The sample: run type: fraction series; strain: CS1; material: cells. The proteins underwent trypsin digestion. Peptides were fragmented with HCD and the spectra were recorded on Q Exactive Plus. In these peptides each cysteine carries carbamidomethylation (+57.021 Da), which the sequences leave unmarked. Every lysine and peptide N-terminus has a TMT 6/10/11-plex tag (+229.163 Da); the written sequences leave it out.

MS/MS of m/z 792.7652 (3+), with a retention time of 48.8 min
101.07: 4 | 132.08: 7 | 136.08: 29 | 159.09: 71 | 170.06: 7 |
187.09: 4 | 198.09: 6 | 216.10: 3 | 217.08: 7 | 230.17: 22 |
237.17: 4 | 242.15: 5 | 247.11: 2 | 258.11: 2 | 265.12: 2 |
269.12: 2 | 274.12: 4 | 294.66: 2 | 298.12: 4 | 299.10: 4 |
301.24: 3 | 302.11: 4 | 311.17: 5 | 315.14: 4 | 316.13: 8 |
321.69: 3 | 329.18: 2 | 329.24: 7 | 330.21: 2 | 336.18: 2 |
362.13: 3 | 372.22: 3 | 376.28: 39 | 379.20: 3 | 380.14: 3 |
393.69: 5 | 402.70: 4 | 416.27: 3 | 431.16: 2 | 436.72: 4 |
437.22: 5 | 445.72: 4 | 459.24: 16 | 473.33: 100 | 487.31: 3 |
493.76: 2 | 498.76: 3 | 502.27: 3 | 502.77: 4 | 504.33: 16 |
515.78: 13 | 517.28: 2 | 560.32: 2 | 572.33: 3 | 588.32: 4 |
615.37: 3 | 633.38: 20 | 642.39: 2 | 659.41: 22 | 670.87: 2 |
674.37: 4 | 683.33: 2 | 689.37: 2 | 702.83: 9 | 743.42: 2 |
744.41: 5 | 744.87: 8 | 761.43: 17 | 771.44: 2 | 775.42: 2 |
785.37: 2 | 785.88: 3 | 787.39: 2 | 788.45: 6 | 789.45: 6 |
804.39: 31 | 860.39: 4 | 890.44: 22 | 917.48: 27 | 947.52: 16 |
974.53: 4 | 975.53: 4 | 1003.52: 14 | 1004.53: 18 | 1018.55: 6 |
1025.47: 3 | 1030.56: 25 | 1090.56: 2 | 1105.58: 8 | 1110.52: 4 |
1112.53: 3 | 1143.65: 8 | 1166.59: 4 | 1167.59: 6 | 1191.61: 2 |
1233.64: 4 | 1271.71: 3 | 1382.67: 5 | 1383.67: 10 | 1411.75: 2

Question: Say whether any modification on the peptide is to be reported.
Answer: No.

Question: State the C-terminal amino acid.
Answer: Lysine, K.

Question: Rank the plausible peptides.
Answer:
* GETATDLLLQSAWQEQK (0.99)

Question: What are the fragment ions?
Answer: 159.09 is immonium W, 376.28 is y1, 804.39 is b6, 917.48 is b7, 1030.56 is b8, 230.17 is whole tag, 633.38 is y3, 761.43 is y4, 947.52 is y5, 504.33 is y2, 1105.58 is y7, 1143.65 is b9, 1018.55 is y6, 311.17 is int. LQS-18, 744.41 is y4-17, 1233.64 is y8, 588.32 is b4, 101.07 is immonium Q, 372.22 is y4-18^2, 615.37 is y3-18, 1271.71 is b10, 487.31 is y2-17, 689.37 is b5, 743.42 is y4-18, 517.28 is b3, 1411.75 is b12-18, 329.18 is int. LQS, 560.32 is a4